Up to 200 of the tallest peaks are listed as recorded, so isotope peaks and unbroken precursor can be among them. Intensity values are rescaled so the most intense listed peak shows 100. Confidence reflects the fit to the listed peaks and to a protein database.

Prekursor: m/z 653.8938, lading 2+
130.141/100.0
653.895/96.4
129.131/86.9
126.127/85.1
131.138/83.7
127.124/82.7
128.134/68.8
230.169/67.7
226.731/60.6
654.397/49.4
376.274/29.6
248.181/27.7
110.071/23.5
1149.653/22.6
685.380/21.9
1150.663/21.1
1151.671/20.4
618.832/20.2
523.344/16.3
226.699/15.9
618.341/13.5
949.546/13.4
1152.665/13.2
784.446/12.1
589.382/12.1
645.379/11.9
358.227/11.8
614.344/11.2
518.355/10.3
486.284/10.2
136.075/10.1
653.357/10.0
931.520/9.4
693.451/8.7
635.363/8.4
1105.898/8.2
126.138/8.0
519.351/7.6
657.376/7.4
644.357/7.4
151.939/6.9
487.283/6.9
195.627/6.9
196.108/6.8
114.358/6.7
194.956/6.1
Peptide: (+229.16)-QQQAVFK(+229.16)
ID confidence: 0.99
Mods: a TMT 6/10/11-plex tag on the N-terminus and a TMT 6/10/11-plex tag on K7; Protein's organism: Arabidopsis thaliana; Precursor neutral mass: 1305.773 Da
Fragment assignments: 376.274 y1, 523.344 y2, 693.451 y4, 358.227 b1, 486.284 b2, 614.344 b3, 685.380 b4, 784.446 b5, 931.520 b6, 657.376 a4, 645.379 precursor-NH3^2, 653.895 precursor^2, 230.169 tag ion, 126.127 tag reporter, 127.124 tag reporter, 128.134 tag reporter, 129.131 tag reporter, 130.141 tag reporter, 131.138 tag reporter, 487.283 b2 13C, 654.397 precursor^2 13C

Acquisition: Material from Arabidopsis thaliana was analysed. Proteolytic enzyme: trypsin. Acquisition details: instrument Q Exactive, fragmentation HCD.